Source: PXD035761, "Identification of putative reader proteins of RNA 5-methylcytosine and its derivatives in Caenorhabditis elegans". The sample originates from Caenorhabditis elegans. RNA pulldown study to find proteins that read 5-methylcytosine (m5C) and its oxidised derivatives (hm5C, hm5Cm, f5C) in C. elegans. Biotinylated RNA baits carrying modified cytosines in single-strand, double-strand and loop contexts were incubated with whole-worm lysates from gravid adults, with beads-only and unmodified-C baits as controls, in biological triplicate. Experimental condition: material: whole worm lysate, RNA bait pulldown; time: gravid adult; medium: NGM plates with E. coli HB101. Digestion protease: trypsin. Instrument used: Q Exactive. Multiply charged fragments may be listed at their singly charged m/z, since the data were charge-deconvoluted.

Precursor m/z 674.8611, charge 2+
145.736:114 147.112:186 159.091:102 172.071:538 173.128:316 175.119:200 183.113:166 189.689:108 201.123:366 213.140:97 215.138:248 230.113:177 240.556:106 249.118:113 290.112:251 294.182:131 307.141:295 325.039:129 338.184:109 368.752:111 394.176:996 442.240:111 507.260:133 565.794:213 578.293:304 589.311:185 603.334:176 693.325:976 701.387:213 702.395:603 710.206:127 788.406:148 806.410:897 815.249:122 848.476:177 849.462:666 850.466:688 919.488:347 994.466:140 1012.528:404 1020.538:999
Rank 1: VTQTLLDAISC[+57.0215]K (confident, 99%)
Modifications: carbamidomethylation on C11; Calculated monoisotopic mass: 1347.7068 Da; Precursor error: +0.6 ppm; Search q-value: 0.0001; Measured neutral mass: 1347.708 Da; Order taken from the database: V1-T2
Fragment matches: 147.112 [y1], 173.128 [a2], 183.113 [b2-H2O], 201.123 [b2], 215.138 [int TL], 230.113 [int TQ], 290.112 [y2-NH3], 307.141 [y2], 394.176 [y3], 507.260 [y4], 565.794 [y10-H2O++], 578.293 [y5], 693.325 [y6], 788.406 [y7-H2O], 806.410 [y7], 919.488 [y8], 1020.538 [y9]